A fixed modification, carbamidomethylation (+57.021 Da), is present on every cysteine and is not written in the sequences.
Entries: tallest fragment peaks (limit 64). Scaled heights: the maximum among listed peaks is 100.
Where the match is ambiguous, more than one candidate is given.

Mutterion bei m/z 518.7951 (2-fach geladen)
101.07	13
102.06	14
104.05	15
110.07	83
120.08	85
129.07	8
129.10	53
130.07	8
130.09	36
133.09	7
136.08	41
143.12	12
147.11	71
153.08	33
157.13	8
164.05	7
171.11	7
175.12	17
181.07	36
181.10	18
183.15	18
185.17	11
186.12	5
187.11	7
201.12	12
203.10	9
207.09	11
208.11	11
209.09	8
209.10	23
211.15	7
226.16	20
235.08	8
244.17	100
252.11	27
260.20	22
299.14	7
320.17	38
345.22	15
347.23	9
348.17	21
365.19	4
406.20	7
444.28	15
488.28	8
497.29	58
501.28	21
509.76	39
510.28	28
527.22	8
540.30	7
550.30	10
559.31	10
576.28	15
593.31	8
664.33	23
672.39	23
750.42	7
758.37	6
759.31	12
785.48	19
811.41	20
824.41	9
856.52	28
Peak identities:
mz,ion
244.17,y2
110.07,imm H
147.11,y1
129.10,y1-H2O
130.09,y1-NH3
181.07,b1
153.08,a1
510.28,precursor-NH3^2+
856.52,y8
252.11,b2
672.39,y6
226.16,y2-H2O
785.48,y7
345.22,y3
444.28,y4
559.31,y5
593.31,b5
365.19,b3
First choice: (+43.01)-HALLDVTPK
Assignment confidence: 0.99
Mods: carbamylation on the N-terminus | Chemical formula: C46H77N13O14 | Calculated monoisotopic mass: 1035.5713 Da | Mass error: +4.2 ppm | Share of listed intensity explained: 45% | From protein: Tight junction protein 2 (TJP2, Q9UDY2) | Position in protein: 788-796 | Order not fixed by the main ion series: none

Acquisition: The sample analysed here came from Homo sapiens. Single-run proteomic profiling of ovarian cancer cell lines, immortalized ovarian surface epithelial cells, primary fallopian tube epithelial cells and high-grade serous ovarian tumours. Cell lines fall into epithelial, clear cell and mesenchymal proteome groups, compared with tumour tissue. The sample: material: cell line; strain: IGROV1CP. Enzymatic digestion was performed using trypsin. Peptides were fragmented with HCD.